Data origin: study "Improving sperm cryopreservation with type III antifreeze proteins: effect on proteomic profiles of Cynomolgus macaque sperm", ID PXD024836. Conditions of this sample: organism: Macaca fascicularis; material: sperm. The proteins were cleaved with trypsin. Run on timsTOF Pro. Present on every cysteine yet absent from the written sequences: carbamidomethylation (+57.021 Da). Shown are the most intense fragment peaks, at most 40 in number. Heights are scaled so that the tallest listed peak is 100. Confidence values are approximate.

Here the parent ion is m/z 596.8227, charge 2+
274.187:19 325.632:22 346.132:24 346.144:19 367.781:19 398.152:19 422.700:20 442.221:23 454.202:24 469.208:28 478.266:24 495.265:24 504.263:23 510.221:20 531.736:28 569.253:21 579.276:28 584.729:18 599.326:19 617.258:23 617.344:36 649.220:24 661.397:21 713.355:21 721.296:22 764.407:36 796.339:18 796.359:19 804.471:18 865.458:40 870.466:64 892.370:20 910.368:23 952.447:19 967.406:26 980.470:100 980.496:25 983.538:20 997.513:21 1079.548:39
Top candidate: LVDTFLEDIK (high, 99%)
Precursor mass error: -6.6 ppm | Share of listed intensity explained: 21% | Measured neutral mass: 1191.631 Da | Order not fixed by the main ion series: E7-K10
Fragment annotation:
504.263: y4
599.326: y5-H2O
617.344: y5
764.407: y6
865.458: y7
980.496: y8
1079.548: y9